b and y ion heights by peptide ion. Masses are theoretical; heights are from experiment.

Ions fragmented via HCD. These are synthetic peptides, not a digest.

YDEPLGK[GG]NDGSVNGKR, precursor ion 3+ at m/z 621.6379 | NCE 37
175.119	37% y1
279.098	95% b2
303.214	4% y2
330.693	3% y6^2
359.204	4% y7^2
360.235	23% y3
408.140	13% b3
473.739	5% y9^2
474.278	49% y4
573.347	22% y5
594.808	19% y10^2
623.318	42% y11^2
660.379	19% y6
679.860	24% y12^2
717.400	100% y7
728.387	65% y13^2
832.427	43% y8
850.422	9% y15^2
946.470	83% y9
1188.608	15% y10
1245.629	40% y11
1358.714	9% y12

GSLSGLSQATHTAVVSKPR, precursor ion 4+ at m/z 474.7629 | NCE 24
145.061	7% b2
258.145	7% b3
293.687	2% y5^2
345.177	10% b4
432.246	1% y12^3
461.256	14% y13^3
487.299	7% y4
497.793	3% y9^2
498.951	10% y14^3
517.958	45% y15^3
546.969	100% y16^3
548.317	8% y10^2
583.836	12% y11^2
584.664	19% y17^3
586.367	6% y5
647.865	6% y12^2
685.436	2% y6
691.381	24% y13^2
747.923	1% y14^2
776.434	5% y15^2
819.950	3% y16^2

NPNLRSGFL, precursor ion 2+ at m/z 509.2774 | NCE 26
132.102	24% y1
212.103	12% b2
279.170	7% y2
326.146	3% b3
370.196	2% b7^2
403.730	2% y7^2
423.224	3% y4
439.230	2% b4
443.730	9% b8^2
452.256	100% y8^2
579.325	16% y5
595.331	3% b5
692.409	18% y6
739.385	4% b7
806.452	22% y7
886.453	7% b8
903.505	4% y8

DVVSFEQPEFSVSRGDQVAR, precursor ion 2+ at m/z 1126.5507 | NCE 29
175.119	15% y1
215.103	5% b2
246.156	2% y2
314.171	4% b3
345.224	2% y3
401.203	2% b4
473.283	55% y4
611.320	13% y11^2
645.331	5% y6
677.314	5% b6
724.368	18% y13^2
788.397	49% y14^2
805.373	2% b7
852.919	2% y15^2
926.453	5% y16^2
969.969	7% y17^2
1019.503	5% y18^2
1069.037	100% y19^2
1221.633	5% y11
1447.729	2% y13
1607.770	2% b14
1779.818	28% b16

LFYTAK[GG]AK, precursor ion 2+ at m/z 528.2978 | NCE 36
147.113	4% y1
218.150	9% y2
261.160	34% b2
424.223	2% b3
460.288	40% y3
531.325	44% y4
632.373	74% y5
795.436	100% y6
942.504	22% y7

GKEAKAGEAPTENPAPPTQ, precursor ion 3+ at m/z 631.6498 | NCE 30
147.076	34% y1
186.124	5% b2
248.124	7% y2
315.166	5% b3
345.177	15% y3
386.203	2% b4
442.230	100% y4
470.248	3% b10^2
585.293	6% b12^2
642.315	23% b13^2
690.841	9% b14^2
726.360	28% b15^2
771.400	3% b8
774.886	2% b16^2
789.892	3% y16^2
823.413	2% b17^2
842.437	12% b9
873.936	5% b18^2
939.489	4% b10
1169.580	4% b12
1283.623	4% b13

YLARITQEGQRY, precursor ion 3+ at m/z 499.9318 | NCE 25
182.081	2% y1
277.155	10% b2
359.716	2% b6^2
423.745	2% b7^2
466.241	1% y3
488.267	2% b8^2
523.262	11% y4
575.802	4% y9^2
611.320	100% y10^2
617.377	1% b5
652.305	9% y5
658.857	2% b11^2
667.862	31% y11^2
718.425	2% b6
780.363	2% y6
846.483	2% b7

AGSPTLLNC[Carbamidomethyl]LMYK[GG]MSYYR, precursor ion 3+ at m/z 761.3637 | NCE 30
129.066	14% b2
175.119	20% y1
216.098	21% b3
338.182	17% y2
481.232	18% y6^2
501.246	29% y3
527.282	5% b6
562.763	22% y7^2
588.278	59% y4
628.284	13% y8^2
719.318	100% y5
764.841	9% y10^2
821.862	21% y11^2
878.404	17% y12^2
934.946	12% y13^2
961.456	40% y6
985.470	14% y14^2
1033.997	16% y15^2
1124.519	61% y7
1255.560	32% y8
1368.644	8% y9
1642.717	9% y11

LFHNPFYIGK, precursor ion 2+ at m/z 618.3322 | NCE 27
147.113	6% y1
204.134	23% y2
261.160	3% b2
317.218	10% y3
398.219	25% b3
480.282	5% y4
488.256	100% y8^2
512.262	18% b4
561.790	25% y9^2
609.314	5% b5
627.350	2% y5
724.403	42% y6
756.383	4% b6
838.446	34% y7
919.446	12% b7
975.505	20% y8
1032.530	9% b8
1089.552	3% b9
1122.573	2% y9

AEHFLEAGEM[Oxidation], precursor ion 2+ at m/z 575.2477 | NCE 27
166.053	100% y1
201.087	1% b2
295.096	9% y2
338.146	18% b3
352.117	15% y3
423.154	14% y4
428.203	1% b8^2
485.214	24% b4
492.725	2% b9^2
552.197	3% y5
598.298	26% b5
665.281	2% y6
727.341	36% b6
798.378	32% b7
812.349	2% y7
855.400	26% b8
984.442	45% b9

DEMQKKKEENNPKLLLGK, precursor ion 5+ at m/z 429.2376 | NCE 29
147.113	68% y1
159.113	7% y3^2
204.134	100% y2
245.077	43% b2
317.218	65% y3
384.771	28% y7^2
430.302	23% y4
458.882	5% b11^3
533.931	7% b13^3
543.386	23% y5
547.002	17% y14^3
571.626	25% b14^3
589.688	10% y15^3
609.321	23% b15^3
630.798	13% b10^2
687.820	24% b11^2
736.346	15% b12^2
800.393	19% b13^2
856.935	6% b14^2

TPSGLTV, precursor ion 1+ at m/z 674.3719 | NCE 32
118.086	2% y1
199.108	46% b2
219.134	29% y2
286.140	19% b3
332.218	2% y3
343.161	78% b4
389.239	2% y4
456.245	100% b5
476.271	2% y5
557.293	41% b6
573.324	37% y6

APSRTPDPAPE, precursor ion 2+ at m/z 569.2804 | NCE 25
148.060	1% y1
169.097	1% b2
245.113	100% y2
411.709	4% b8^2
413.203	4% y4
447.227	8% b9^2
495.754	3% b10^2
513.278	1% b5
533.762	3% y10^2
625.283	1% y6
725.358	13% b7
822.410	3% b8
893.448	98% b9
969.464	2% y9